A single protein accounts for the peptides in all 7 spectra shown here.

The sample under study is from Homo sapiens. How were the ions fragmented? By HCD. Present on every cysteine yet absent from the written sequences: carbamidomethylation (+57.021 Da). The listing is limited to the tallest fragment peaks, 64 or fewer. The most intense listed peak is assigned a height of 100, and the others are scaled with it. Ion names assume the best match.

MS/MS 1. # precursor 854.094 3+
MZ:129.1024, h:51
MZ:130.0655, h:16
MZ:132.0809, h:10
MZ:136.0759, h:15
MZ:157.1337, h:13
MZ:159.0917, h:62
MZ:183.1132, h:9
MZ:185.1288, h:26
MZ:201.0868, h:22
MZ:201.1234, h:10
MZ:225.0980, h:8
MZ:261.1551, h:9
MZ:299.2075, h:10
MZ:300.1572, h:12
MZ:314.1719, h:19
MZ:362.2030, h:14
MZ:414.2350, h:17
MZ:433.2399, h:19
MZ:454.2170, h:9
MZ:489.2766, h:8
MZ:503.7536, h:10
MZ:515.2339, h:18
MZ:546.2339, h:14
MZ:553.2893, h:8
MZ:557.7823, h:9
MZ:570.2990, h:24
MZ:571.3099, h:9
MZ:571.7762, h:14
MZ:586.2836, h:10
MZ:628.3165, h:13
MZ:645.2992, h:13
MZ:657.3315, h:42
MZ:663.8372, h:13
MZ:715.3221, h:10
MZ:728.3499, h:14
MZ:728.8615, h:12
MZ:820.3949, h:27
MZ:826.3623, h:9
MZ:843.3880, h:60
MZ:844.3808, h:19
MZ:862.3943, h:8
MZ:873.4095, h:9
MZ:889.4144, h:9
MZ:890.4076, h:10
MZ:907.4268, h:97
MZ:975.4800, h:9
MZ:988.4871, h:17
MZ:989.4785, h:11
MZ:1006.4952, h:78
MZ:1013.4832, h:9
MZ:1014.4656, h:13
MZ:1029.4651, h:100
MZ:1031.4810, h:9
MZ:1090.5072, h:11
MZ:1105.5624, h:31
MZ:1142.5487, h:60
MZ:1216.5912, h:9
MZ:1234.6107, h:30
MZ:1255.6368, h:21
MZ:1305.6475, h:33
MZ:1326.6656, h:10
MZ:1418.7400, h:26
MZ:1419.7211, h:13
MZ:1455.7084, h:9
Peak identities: 129.1024 -> y1-18, 136.0759 -> Y immonium, 157.1337 -> LA-28 internal, 159.0917 -> W immonium, 183.1132 -> b2-17, 185.1288 -> LA internal, 201.0868 -> AE internal, 225.0980 -> SH internal, 261.1551 -> y2, 299.2075 -> b3, 300.1572 -> AEV internal, 314.1719 -> LAE internal, 362.2030 -> y3, 414.2350 -> b4, 433.2399 -> y4, 454.2170 -> y8^2, 503.7536 -> y9^2, 515.2339 -> b9^2, 553.2893 -> y10^2, 570.2990 -> y5, 571.7762 -> b10^2, 586.2836 -> b6, 628.3165 -> b11^2, 657.3315 -> y6, 663.8372 -> b12^2, 715.3221 -> b7, 820.3949 -> y7, 826.3623 -> b8-17, 843.3880 -> b8, 889.4144 -> y8-18, 890.4076 -> y8-17, 907.4268 -> y8, 988.4871 -> y9-18, 989.4785 -> y9-17, 1006.4952 -> y9, 1029.4651 -> b9, 1105.5624 -> y10, 1142.5487 -> b10, 1216.5912 -> y22^2, 1234.6107 -> y11, 1255.6368 -> b11, 1305.6475 -> y12, 1326.6656 -> b12, 1418.7400 -> y13, 1455.7084 -> b13
Likeliest peptide: KAVDGDEQWILAEVVSYSHATNK (confidence 99%)

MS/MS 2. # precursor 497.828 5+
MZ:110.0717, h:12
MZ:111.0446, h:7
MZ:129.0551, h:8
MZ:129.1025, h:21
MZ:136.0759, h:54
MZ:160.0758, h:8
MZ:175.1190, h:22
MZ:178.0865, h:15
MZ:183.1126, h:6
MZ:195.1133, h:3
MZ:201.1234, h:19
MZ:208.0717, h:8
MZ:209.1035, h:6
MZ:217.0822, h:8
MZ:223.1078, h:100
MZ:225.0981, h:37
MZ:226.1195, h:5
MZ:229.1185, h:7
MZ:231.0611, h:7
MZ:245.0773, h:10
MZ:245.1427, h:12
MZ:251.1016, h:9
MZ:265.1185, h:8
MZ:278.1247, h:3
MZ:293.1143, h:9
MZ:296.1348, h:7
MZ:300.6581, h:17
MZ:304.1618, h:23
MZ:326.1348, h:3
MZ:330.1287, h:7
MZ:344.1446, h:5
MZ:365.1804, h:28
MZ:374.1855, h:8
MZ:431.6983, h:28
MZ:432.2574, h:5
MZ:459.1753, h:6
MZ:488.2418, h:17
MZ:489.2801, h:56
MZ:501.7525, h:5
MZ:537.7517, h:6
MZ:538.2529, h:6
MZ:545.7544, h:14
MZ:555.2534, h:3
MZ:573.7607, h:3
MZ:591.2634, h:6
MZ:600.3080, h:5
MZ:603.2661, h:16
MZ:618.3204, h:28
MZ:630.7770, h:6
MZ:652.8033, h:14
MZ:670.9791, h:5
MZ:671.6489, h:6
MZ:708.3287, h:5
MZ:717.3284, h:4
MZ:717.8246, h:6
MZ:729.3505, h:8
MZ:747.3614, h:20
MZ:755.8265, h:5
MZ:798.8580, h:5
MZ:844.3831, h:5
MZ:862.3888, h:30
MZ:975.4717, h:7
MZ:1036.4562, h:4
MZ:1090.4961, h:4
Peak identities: 110.0717 -> H immonium, 136.0759 -> Y immonium, 175.1190 -> y1, 201.1234 -> EV-28 internal, 209.1035 -> HA internal, 217.0822 -> DE-28 internal, 223.1078 -> a2, 225.0981 -> SH internal, 229.1185 -> EV internal, 231.0611 -> DD internal, 245.0773 -> DE internal, 245.1427 -> y4^2, 251.1016 -> b2, 265.1185 -> YE-28 internal, 278.1247 -> SHA-18 internal, 293.1143 -> YE internal, 296.1348 -> SHA internal, 300.6581 -> y5-18^2, 304.1618 -> y2, 326.1348 -> EVD-18 internal, 330.1287 -> VDD internal, 344.1446 -> EVD internal, 365.1804 -> y6-18^2, 374.1855 -> y6^2, 431.6983 -> y7^2, 432.2574 -> y3, 459.1753 -> EVDD internal, 488.2418 -> y8^2, 489.2801 -> y4, 545.7544 -> y9^2, 591.2634 -> b10^2, 600.3080 -> y5-18, 603.2661 -> y10^2, 618.3204 -> y5, 652.8033 -> y11^2, 670.9791 -> y17^3, 717.3284 -> y12^2, 717.8246 -> y12^2+i, 729.3505 -> y6-18, 747.3614 -> y6, 755.8265 -> b13^2, 798.8580 -> y13^2, 844.3831 -> y7-18, 862.3888 -> y7, 975.4717 -> y8, 1090.4961 -> y9
Likeliest peptide: SYSHATNKYEVDDIDEEGKER (confidence 99%)

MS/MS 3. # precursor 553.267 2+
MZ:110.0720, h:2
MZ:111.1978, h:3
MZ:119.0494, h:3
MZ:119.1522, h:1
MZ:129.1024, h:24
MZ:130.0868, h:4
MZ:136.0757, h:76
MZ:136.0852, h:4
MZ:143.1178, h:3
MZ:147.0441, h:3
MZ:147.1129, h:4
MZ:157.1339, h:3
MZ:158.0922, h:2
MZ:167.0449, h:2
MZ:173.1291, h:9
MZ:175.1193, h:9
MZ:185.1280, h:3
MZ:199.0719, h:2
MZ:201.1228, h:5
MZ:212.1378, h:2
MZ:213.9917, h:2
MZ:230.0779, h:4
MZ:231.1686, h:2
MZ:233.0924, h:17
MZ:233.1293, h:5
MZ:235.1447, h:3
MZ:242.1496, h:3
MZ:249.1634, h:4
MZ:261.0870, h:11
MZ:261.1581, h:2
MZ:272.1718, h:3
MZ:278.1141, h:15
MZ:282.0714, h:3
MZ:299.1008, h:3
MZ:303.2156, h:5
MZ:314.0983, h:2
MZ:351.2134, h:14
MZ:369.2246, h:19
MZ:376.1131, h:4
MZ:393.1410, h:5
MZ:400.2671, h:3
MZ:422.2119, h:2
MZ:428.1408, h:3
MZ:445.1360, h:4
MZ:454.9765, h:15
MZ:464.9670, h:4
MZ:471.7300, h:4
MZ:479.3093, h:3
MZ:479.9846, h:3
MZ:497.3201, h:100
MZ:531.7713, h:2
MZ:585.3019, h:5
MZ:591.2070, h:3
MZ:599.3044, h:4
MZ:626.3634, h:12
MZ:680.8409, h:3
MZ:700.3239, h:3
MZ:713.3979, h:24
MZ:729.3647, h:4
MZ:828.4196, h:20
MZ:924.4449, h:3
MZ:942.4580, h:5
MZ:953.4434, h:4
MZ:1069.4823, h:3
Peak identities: 129.1024 -> y1-18, 130.0868 -> y1-17, 136.0757 -> Y immonium, 147.1129 -> y1, 230.0779 -> ND internal, 249.1634 -> y4^2, 261.0870 -> b2-17, 278.1141 -> b2, 303.2156 -> y2, 351.2134 -> PPR internal, 376.1131 -> b3-17, 393.1410 -> b3, 400.2671 -> y3, 479.3093 -> y4-18, 497.3201 -> y4, 591.2070 -> b5-18, 626.3634 -> y5, 713.3979 -> y6, 828.4196 -> y7, 942.4580 -> y8
Likeliest peptide: YNDSEPPRK (confidence 99%)

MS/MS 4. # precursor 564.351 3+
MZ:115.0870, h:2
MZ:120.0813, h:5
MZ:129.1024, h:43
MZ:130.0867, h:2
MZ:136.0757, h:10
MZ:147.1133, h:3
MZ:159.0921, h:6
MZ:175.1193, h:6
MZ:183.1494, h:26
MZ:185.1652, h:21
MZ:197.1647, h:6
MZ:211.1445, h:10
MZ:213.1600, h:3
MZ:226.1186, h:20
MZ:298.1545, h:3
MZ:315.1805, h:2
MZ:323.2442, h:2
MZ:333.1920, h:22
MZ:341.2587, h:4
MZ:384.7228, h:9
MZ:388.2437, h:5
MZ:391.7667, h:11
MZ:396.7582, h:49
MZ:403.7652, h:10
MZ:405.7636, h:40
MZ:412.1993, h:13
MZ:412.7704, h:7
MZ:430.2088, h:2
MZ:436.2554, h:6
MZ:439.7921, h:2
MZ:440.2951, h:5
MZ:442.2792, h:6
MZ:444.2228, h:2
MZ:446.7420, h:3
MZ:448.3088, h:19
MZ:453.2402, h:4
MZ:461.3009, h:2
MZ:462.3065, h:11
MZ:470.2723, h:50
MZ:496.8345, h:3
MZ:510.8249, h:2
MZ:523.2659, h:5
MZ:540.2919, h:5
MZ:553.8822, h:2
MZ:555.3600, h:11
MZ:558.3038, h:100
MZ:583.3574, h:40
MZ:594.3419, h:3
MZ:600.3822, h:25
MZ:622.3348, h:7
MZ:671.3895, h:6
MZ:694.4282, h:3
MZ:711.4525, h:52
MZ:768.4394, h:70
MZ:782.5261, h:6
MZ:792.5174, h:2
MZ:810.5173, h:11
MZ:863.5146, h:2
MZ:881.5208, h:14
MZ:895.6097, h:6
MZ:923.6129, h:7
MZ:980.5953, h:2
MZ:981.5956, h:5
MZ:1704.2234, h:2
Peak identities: 129.1024 -> y1-18, 130.0867 -> y1-17, 147.1133 -> y1, 159.0921 -> W immonium, 183.1494 -> IP-28 internal, 185.1652 -> VI-28 internal, 211.1445 -> IP internal, 213.1600 -> VI internal, 226.1186 -> PQ internal, 315.1805 -> y2-18, 333.1920 -> y2, 384.7228 -> y6^2, 396.7582 -> b6-18^2, 405.7636 -> b6^2, 412.1993 -> PQW internal, 436.2554 -> PLPQ internal, 444.2228 -> y3-17, 462.3065 -> b7^2, 510.8249 -> b8^2, 540.2919 -> y4-18, 558.3038 -> y4, 622.3348 -> PLPQW internal, 671.3895 -> y5, 768.4394 -> y6, 810.5173 -> b6, 881.5208 -> y7, 980.5953 -> y8
Likeliest peptide: [+42.0106]-LSRRRVIPLPQWK (confidence 90%)

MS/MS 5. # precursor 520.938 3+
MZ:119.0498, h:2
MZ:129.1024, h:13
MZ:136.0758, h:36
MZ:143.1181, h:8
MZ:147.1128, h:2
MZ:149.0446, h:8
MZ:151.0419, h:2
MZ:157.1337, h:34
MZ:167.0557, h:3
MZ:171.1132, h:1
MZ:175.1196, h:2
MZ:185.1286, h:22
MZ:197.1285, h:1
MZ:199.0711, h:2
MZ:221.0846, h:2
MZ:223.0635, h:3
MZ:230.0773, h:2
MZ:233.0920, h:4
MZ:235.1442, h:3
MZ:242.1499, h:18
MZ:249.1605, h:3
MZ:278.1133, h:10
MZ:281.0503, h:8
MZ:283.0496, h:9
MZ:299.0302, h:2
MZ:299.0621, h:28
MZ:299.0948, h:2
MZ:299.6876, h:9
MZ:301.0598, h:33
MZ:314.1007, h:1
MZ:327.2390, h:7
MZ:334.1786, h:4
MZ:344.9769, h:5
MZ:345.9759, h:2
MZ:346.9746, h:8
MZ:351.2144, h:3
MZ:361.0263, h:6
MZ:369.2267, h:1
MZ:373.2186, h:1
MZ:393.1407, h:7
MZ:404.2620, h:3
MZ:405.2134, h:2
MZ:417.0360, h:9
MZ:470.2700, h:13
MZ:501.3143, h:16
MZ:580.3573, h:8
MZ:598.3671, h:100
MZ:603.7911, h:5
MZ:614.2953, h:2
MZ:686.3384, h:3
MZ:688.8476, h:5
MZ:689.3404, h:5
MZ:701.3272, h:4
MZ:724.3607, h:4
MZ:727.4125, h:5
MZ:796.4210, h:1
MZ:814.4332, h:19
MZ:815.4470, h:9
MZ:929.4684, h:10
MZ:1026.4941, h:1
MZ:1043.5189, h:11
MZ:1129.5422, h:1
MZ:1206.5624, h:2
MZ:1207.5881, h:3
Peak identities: 136.0758 -> Y immonium, 143.1181 -> GL-28 internal, 157.1337 -> a2, 171.1132 -> GL internal, 185.1286 -> b2, 230.0773 -> ND internal, 242.1499 -> b3, 278.1133 -> YN internal, 299.6876 -> y5^2, 334.1786 -> GLY internal, 351.2144 -> PPR internal, 393.1407 -> YND internal, 404.2620 -> y3, 405.2134 -> AGLY internal, 501.3143 -> y4, 580.3573 -> y5-18, 598.3671 -> y5, 603.7911 -> y10^2, 688.8476 -> y12^2, 724.3607 -> y13^2, 727.4125 -> y6, 929.4684 -> y8, 1026.4941 -> y9-17, 1043.5189 -> y9
Likeliest peptide: IAGLYNDSEPPRKT (confidence 99%)

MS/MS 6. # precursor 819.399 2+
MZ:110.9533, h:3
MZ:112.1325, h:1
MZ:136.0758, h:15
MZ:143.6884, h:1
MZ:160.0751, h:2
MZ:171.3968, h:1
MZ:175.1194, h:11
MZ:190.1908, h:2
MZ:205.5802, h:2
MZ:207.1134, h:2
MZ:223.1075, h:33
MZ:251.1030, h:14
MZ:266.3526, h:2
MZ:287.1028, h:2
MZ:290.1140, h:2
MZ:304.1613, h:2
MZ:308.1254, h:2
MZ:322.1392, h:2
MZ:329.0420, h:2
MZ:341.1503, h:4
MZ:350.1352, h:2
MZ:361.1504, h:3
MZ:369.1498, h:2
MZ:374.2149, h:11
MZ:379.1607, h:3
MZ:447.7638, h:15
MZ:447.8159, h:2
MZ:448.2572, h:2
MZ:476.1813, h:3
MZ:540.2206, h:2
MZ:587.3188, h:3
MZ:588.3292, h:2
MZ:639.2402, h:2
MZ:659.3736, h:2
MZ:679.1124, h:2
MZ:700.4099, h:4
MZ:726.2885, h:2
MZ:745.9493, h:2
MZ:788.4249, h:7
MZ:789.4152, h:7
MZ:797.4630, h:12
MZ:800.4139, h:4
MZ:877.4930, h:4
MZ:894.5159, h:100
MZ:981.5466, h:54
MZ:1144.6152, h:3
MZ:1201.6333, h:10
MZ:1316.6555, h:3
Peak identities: 136.0758 -> Y immonium, 175.1194 -> y1, 223.1075 -> a2, 251.1030 -> b2, 290.1140 -> GYS-18 internal, 308.1254 -> GYS internal, 322.1392 -> b3, 350.1352 -> YAD internal, 374.2149 -> y3, 447.7638 -> y8^2, 476.1813 -> b5-18, 639.2402 -> b6-18, 700.4099 -> y6, 797.4630 -> y7, 877.4930 -> y8-17, 894.5159 -> y8, 981.5466 -> y9, 1144.6152 -> y10, 1201.6333 -> y11, 1316.6555 -> y12
Likeliest peptide: SYADGYSPPLNVAQR (confidence 99%)

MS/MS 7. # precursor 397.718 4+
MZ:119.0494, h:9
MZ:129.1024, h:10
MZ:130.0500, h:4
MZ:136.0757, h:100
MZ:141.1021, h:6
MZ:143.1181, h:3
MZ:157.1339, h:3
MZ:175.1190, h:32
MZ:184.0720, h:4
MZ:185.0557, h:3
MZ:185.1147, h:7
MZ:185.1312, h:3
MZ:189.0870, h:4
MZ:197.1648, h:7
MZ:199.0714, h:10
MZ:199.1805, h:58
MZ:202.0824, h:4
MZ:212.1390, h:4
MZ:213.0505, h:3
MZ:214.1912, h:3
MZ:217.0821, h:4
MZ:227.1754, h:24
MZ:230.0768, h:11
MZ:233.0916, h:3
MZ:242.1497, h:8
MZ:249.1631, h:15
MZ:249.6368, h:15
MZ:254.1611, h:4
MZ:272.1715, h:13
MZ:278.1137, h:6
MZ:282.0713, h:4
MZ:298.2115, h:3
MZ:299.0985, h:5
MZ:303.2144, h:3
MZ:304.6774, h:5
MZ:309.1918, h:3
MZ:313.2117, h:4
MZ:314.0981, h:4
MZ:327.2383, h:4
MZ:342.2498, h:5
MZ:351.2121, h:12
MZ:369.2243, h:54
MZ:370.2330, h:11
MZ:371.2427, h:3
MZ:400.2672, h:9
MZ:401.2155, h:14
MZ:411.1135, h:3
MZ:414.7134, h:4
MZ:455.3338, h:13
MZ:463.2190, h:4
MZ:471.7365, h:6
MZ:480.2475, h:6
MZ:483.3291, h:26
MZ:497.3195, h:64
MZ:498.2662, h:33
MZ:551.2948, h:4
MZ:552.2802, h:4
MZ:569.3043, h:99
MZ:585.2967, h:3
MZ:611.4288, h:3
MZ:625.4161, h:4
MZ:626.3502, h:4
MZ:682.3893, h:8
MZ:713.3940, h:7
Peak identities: 129.1024 -> y1-18, 136.0757 -> Y immonium, 214.1912 -> a2, 242.1497 -> IAG internal, 249.1631 -> y4^2, 303.2144 -> y2, 304.6774 -> y5-18^2, 351.2121 -> PPR internal, 400.2672 -> y3, 414.7134 -> y7^2, 455.3338 -> a5, 463.2190 -> y8-17^2, 471.7365 -> y8^2, 483.3291 -> b5, 497.3195 -> y4, 713.3940 -> y6
Likeliest peptide: KIAGLYNDSEPPRK (confidence 99%)

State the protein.
SAGA-associated factor 29 (SGF29, Q96ES7).

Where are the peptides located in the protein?
KIAGLYNDSEPPRK (99-112), IAGLYNDSEPPRKT (100-113), YNDSEPPRK (104-112), KAVDGDEQWILAEVVSYSHATNK (167-189), SYSHATNKYEVDDIDEEGKER (182-202), LSRRRVIPLPQWK (205-217), SYADGYSPPLNVAQR (268-282).

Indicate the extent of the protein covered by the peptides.
Of the 293 residues in the protein, the peptides cover 79, or 27%.